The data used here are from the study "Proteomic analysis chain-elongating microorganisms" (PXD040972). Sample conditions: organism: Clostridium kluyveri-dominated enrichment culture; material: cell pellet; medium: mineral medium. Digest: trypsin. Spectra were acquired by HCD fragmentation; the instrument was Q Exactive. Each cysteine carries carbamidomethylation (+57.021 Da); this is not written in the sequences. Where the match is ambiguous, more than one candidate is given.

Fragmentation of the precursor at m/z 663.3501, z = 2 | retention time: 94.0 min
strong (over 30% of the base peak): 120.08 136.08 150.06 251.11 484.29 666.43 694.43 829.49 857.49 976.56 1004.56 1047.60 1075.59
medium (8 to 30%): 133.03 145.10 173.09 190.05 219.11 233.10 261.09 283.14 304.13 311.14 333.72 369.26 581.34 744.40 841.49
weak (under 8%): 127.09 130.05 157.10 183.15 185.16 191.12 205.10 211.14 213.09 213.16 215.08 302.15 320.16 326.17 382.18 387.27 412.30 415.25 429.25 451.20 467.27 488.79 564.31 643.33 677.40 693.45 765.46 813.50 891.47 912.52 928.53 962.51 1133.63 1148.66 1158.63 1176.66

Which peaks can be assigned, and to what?
y1 at 150.06, y2 at 251.11, b2 at 213.16, b3 at 369.26, b4 at 484.29, b5 at 581.34, b6 at 694.43, b7 at 857.49, b7^2 at 429.25, b8 at 1004.56, b9 at 1075.59, y2-18 at 233.10, y3-18 at 304.13, y4-18 at 451.20, b4-17 at 467.27, b5-17 at 564.31, b6-17 at 677.40, b10-18 at 1158.63, a2 at 185.16, a6 at 666.43, a7 at 829.49, a8 at 976.56, a9 at 1047.60, int(AT-28) at 145.10, int(AT) at 173.09, int(PI-28) at 183.15, int(FA-28) at 191.12, int(PI) at 211.14, int(DP) at 213.09, int(FA) at 219.11, int(YF-28) at 283.14, int(FAT-18) at 302.15, int(YF) at 311.14, int(FAT) at 320.16, int(DPI) at 326.17, int(YFA) at 382.18, immonium F at 120.08, immonium Y at 136.08

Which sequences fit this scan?
IVRDPIYFATM
ID confidence: near certain

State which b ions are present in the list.
b2, b3, b4, b5, b6, b7, b8 and b9.

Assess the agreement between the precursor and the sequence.
By calculation the m/z is 663.3497, which means an error of +0.5 ppm.

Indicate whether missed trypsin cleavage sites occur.
1; cleavage was missed after R3.